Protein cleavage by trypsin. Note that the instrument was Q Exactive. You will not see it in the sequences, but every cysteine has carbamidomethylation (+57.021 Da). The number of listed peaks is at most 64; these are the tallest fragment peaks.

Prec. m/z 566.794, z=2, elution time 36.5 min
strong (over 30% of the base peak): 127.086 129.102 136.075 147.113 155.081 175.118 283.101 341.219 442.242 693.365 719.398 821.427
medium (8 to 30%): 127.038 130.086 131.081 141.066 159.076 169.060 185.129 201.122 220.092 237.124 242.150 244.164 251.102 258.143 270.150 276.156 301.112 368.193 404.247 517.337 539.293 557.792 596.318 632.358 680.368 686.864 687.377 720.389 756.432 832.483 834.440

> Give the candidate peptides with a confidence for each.
EGNISDLKEK [very strong]

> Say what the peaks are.
y1-H2O 129.102 | y6 719.398 | b3-H2O 283.101 | y1 147.113 | b3 301.112 | b2-H2O 169.060 | y1-NH3 130.086 | y2-H2O 258.143 | y5 632.358 | a2 159.076 | y3 404.247 | y4 517.337 | y2 276.156 | y7 832.483 | parent-H2O^2 557.792

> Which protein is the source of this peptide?
Dystrophin (Dmd, P11530), residues 754 to 763.

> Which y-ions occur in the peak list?
y1, y2, y3, y4, y5, y6 and y7.

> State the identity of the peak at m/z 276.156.
It is y2 at m/z 276.156: the last 2 residues (EK), charge 1+.